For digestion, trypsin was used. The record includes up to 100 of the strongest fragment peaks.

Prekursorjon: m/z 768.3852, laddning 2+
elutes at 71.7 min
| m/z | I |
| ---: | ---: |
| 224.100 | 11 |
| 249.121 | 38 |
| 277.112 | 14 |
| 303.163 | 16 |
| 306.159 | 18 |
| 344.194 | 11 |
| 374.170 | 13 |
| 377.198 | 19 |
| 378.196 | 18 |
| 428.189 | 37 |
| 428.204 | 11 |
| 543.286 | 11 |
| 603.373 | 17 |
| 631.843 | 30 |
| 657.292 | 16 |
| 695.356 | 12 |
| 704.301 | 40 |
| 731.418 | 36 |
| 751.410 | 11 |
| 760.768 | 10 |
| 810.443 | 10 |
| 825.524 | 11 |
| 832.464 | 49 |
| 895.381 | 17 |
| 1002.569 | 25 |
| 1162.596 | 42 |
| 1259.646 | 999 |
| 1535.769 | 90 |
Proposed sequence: FEPC[Carbamidomethyl]GLTQLIAMR (prob. 99%)
Elemental formula: C67H110N18O19S2
Precursor error: -5.0 ppm
Intensity explained: 85%
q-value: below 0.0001
Neutral mass: 1534.756 Da
Residues whose order the peaks leave open: F1-E2, G5-L6, Q8-I10, M12-R13
Annotated peaks:
306.159: y2
377.198: y3
731.418: y6
832.464: y7
1002.569: y9
1162.596: y10
1259.646: y11
277.112: b2
374.170: b3
704.301: b6
249.121: a2
1535.769: precursor